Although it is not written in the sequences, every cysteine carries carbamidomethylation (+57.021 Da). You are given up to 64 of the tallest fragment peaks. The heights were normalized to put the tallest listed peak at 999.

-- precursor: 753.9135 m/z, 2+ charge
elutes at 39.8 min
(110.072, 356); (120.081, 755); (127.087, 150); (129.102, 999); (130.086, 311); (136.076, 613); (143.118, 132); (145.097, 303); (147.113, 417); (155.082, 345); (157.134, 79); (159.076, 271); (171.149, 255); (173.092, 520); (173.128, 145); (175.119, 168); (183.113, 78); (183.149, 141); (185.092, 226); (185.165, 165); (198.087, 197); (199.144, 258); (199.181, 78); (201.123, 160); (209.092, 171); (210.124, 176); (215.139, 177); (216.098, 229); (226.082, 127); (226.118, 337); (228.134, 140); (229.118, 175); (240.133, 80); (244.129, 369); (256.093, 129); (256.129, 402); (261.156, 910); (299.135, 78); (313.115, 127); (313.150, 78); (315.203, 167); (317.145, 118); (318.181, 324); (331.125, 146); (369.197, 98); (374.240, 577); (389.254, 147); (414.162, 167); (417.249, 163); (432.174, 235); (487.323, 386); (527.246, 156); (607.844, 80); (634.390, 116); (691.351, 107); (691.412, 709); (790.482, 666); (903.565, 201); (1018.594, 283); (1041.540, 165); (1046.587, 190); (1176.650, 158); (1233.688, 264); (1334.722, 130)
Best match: ATTGGTDIVGFIINK
Estimated confidence: 99%
Also possible: nothing close
Theoretical neutral mass: 1505.8090 Da
Share of listed intensity explained: 65%
Bond coverage: 12 of 14
Protein: YitT family protein (COPRO5265_0972, B5Y949)
Location: 135-149
Protein's organism: Coprothermobacter proteolyticus
Residues the ladder does not order: A1-T2, G5-T6
Ions assigned:
y1: 147.113
y2: 261.156
y3: 374.240
y4: 487.323
y5: 634.390
y6: 691.412
y7: 790.482
y8: 903.565
y9: 1018.594
y11: 1176.650
y12: 1233.688
y13: 1334.722
b2: 173.092
y1-18: 129.102
y1-17: 130.086
y2-17: 244.129
b2-18: 155.082
b3-18: 256.129
b4-18: 313.150
a2: 145.097
int TG: 159.076
int TGG-18: 198.087
int DI-28: 201.123
int TGG: 216.098
int IN: 228.134
int DI: 229.118
int TTGG: 317.145
int GFI: 318.181
int GGTD: 331.125
int IVGF: 417.249
imm. F: 120.081

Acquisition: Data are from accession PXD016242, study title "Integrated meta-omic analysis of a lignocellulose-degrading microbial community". Sample conditions: organism: SEM1b microbial consortium (Ruminiclostridium thermocellum, Coprothermobacter proteolyticus, Methanothermobacter thermautotrophicus and others); material: cells from culture; medium: spruce cellulose medium; time: 13 h. The protease here was trypsin. Mass spectrometer Q Exactive, fragmentation HCD.